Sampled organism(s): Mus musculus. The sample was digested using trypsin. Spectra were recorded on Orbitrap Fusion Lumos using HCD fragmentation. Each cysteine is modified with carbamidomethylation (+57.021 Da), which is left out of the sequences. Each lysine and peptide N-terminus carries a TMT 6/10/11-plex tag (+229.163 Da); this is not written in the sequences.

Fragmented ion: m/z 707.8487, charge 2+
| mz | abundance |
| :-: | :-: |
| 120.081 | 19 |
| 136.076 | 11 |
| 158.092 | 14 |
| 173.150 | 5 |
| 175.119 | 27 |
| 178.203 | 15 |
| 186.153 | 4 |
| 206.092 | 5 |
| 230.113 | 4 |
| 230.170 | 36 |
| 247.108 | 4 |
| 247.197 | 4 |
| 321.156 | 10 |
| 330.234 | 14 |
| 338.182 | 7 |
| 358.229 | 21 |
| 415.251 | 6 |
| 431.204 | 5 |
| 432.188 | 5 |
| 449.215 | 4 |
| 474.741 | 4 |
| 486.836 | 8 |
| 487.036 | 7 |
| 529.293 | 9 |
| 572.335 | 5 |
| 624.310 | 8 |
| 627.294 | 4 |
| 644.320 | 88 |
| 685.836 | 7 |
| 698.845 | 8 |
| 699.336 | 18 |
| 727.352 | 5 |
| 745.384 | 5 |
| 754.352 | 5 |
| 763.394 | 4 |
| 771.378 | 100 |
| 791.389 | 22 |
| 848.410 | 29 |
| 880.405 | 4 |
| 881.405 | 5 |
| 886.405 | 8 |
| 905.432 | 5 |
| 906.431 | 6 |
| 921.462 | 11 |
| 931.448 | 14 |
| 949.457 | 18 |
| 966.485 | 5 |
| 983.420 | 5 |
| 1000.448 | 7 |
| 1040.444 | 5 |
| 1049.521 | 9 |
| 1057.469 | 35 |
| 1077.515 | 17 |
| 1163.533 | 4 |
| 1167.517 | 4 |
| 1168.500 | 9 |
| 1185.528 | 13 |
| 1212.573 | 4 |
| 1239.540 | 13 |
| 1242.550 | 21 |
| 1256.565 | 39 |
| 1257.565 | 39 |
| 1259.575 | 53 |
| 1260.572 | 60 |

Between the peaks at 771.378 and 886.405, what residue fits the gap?
Subtraction gives 115.027, which matches the residue mass of aspartate (D) (115.027).

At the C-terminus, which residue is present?
R (arginine).

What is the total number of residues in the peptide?
It contains 10 residues.

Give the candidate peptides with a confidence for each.
QGNDFGTQYR (prob. 0.99)

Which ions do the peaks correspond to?
120.08 → immonium F
136.08 → immonium Y
158.09 → y1-NH3
175.12 → y1
230.11 → int(TQ)
230.17 → whole tag
321.16 → y2-NH3
330.23 → a1
338.18 → y2
358.23 → b1
415.25 → b2
449.22 → y3-NH3
529.29 → b3
624.31 → y5
627.29 → b4-NH3
644.32 → b4
698.85 → prec-H2O^2
699.34 → prec-NH3^2
754.35 → y6-NH3
763.39 → a5
771.38 → y6
791.39 → b5
848.41 → b6
886.41 → y7
921.46 → a7
931.45 → b7-H2O
949.46 → b7
983.42 → y8-NH3
1000.45 → y8
1040.44 → y9-NH3
1049.52 → a8
1057.47 → y9
1077.52 → b8